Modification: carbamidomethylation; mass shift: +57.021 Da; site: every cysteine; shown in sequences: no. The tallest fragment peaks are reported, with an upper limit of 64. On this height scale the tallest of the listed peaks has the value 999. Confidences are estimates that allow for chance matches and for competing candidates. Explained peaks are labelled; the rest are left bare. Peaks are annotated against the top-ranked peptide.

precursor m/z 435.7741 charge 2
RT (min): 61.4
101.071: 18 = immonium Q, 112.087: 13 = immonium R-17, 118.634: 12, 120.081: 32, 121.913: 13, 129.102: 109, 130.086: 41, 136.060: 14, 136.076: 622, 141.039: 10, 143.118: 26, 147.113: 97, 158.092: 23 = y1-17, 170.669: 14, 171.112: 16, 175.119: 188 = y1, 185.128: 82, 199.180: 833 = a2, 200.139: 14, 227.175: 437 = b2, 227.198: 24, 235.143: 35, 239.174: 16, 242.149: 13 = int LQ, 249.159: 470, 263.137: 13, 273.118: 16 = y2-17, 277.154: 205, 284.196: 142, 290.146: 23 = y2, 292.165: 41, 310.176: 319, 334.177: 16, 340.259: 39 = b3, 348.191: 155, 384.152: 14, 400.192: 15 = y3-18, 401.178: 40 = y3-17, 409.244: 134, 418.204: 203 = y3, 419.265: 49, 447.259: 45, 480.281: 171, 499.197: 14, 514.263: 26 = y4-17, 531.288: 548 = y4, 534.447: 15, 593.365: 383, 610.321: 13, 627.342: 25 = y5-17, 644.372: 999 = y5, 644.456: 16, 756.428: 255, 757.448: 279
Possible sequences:
1. LLILQDR [almost certain, 99%]
Precursor error: +0.2 ppm
Share of listed intensity explained: 47%
Bond coverage: 5 of 6
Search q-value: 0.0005
Precursor neutral mass: 869.534 Da
Order taken from the database: none
Likely co-fragmented peptide: IYLAVYK (2+), giving y1 147.113, b2 277.154, y2 310.176, y3 409.244, y4 480.281, y5 593.365, y6 756.428

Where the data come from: The biological material was derived from Marchantia polymorpha. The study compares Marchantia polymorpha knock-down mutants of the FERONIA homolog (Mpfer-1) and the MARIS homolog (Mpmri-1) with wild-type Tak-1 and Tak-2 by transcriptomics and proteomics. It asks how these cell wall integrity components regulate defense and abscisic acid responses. Experimental condition: run type: fraction series; material: thallus with rhizoids; pooled conditions: Tak-1, Tak-2, Mpfer-1, Mpmri-1; extract: strong cation exchange fractionation; fraction: SCX fraction 8. Protein digestion was performed with trypsin. Fragmentation by HCD; spectra measured on Q Exactive Plus.